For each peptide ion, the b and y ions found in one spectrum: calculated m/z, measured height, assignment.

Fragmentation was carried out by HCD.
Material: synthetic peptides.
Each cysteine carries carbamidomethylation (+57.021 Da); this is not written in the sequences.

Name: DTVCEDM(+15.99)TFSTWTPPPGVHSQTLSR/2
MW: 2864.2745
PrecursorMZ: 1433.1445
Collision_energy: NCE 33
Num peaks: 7
175.119 6 y1+
691.373 6 y6+
828.432 13 y7+
1081.575 11 y10+
1178.628 11 y11+
1275.680 100 y12+
1376.728 8 y13+

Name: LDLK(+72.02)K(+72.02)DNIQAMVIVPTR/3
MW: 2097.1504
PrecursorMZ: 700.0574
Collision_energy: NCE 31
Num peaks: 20
175.119 38 y1+
229.118 30 b2+
342.202 16 b3+
342.724 23 y6++
373.219 44 y3+
408.244 4 y7++
472.288 81 y4+
542.318 18 b4+
564.334 16 y10++
585.372 100 y5+
606.827 16 b9++
621.355 8 y11++
642.346 16 b10++
678.869 11 y12++
684.440 53 y6+
815.481 54 y7+
857.461 8 b6+
886.518 60 y8+
935.527 13 y15++
1283.684 11 b10+

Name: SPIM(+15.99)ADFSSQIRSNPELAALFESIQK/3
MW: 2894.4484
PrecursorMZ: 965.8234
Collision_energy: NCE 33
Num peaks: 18
147.113 17 y1+
185.092 14 b2+
275.171 14 y2+
298.176 13 b3+
388.255 9 y3+
445.212 29 b4+
475.287 20 y4+
604.330 11 y5+
673.372 12 y12++
751.398 52 y6+
864.483 36 y7+
935.520 48 y8+
1006.557 61 y9+
1119.641 42 y10+
1248.683 16 y11+
1345.736 100 y12+
1459.779 10 y13+
1546.811 11 y14+

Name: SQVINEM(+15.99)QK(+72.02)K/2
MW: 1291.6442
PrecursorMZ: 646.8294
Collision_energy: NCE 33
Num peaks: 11
147.113 15 y1+
216.098 100 b2+
315.166 43 b3+
347.229 12 y2+
475.287 4 y3+
489.750 3 y7++
622.323 11 y4+
751.365 11 y5+
865.408 43 y6+
978.492 35 y7+
1077.561 21 y8+

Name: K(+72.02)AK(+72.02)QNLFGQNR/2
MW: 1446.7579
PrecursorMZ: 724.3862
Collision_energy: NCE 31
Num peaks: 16
175.119 89 y1+
289.162 32 y2+
472.277 84 b3+
474.242 59 y4+
600.335 6 b4+
621.310 100 y5+
624.328 4 y10++
637.330 1 b10++
734.394 46 y6+
827.462 10 b6+
848.437 73 y7+
974.531 5 b7+
976.496 67 y8+
1159.611 8 b9+
1176.612 61 y9+
1247.649 31 y10+

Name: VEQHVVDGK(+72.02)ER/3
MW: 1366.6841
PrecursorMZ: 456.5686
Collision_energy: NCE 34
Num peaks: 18
175.119 27 y1+
229.118 26 b2+
247.622 2 b4++
281.153 1 y4++
297.156 2 b5++
304.162 11 y2+
357.177 3 b3+
494.236 24 b4+
504.278 4 y3+
506.265 25 y8++
561.299 77 y4+
570.294 1 y9++
593.304 9 b5+
634.815 4 y10++
676.326 71 y5+
775.394 100 y6+
874.463 62 y7+
1011.522 16 y8+

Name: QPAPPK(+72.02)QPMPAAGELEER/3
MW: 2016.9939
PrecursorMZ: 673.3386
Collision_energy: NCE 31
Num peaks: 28
175.119 24 y1+
226.119 2 b2+
297.156 3 b3+
304.162 8 y2+
346.192 16 b6++
394.208 1 b4+
410.222 15 b7++
433.204 4 y3+
458.748 4 b8++
486.243 17 y9++
491.261 16 b5+
546.288 7 y4+
600.290 3 y11++
664.319 8 y12++
672.342 1 b13++
691.377 7 b6+
732.352 19 y6+
736.864 5 b14++
793.406 2 b15++
803.389 23 y7+
819.436 45 b7+
861.430 6 y15++
874.427 7 y8+
922.448 4 b17++
971.479 100 y9+
1047.529 2 b9+
1199.573 11 y11+
1472.720 1 b14+

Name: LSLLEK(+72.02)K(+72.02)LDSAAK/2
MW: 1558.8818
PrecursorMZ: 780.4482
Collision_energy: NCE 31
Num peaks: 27
147.113 25 y1+
201.123 62 b2+
218.150 38 y2+
289.187 22 y3+
314.207 60 b3+
376.219 45 y4+
402.727 2 y7++
427.292 16 b4+
491.246 44 y5+
502.785 17 y8++
556.334 18 b5+
567.306 8 y9++
604.330 67 y6+
623.848 29 y10++
671.877 4 b11++
680.390 7 y11++
723.906 5 y12++
756.450 7 b6+
804.446 95 y7+
956.566 8 b7+
1004.562 75 y8+
1133.605 100 y9+
1184.677 1 b9+
1246.689 55 y10+
1271.709 1 b10+
1359.773 14 y11+
1446.805 15 y12+

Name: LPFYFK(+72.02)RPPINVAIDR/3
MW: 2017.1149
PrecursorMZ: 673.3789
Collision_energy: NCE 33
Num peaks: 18
175.119 25 y1+
211.144 20 b2+
290.146 1 y2+
358.213 7 b3+
403.230 2 y3+
474.267 6 y4+
497.788 5 y9++
573.336 3 y5+
575.838 10 y10++
675.896 19 y11++
687.378 7 y6+
749.430 59 y12++
800.462 1 y7+
830.962 98 y13++
897.515 3 y8+
904.496 100 y14++
953.023 28 y15++
994.568 22 y9+

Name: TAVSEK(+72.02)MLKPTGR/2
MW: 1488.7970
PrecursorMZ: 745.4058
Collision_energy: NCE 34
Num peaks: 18
173.092 26 b2+
175.119 40 y1+
232.140 4 y2+
272.160 6 b3+
430.241 100 y4+
501.792 7 y8++
558.336 18 y5+
566.313 2 y9++
609.829 16 y10++
659.363 10 y11++
671.420 23 y6+
688.351 5 b6+
802.460 22 y7+
819.392 2 b7+
1002.576 17 y8+
1131.619 10 y9+
1218.651 38 y10+
1317.719 6 y11+

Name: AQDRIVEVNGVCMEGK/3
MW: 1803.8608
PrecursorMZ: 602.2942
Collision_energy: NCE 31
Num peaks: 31
147.113 51 y1+
167.092 4 y3++
200.103 6 b2+
204.134 53 y2+
312.628 16 y5++
333.177 20 y3+
342.195 29 b6++
362.162 2 y6++
406.717 10 b7++
447.694 1 y8++
456.251 21 b8++
464.217 31 y4+
471.231 5 b4+
513.272 14 b9++
541.783 3 b10++
561.750 4 y10++
584.315 57 b5+
591.317 1 b11++
624.248 76 y5+
683.383 39 b6+
723.316 6 y6+
780.338 6 y7+
803.390 3 y14++
812.426 100 b7+
867.419 5 y15++
894.381 27 y8+
911.495 91 b8+
993.449 9 y9+
1082.559 11 b10+
1122.492 5 y10+
1181.627 4 b11+

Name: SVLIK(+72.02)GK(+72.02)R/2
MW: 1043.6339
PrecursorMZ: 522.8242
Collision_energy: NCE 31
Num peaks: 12
175.119 100 y1+
187.108 64 b2+
300.192 41 b3+
316.690 7 y4++
373.232 14 y5++
375.235 6 y2+
413.276 12 b4+
429.774 27 y6++
432.257 56 y3+
632.373 84 y4+
745.457 47 y5+
858.541 54 y6+

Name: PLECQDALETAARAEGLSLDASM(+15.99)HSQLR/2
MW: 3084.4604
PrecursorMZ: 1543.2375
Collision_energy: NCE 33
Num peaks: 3
175.119 27 y1+
211.144 30 b2+
340.187 100 b3+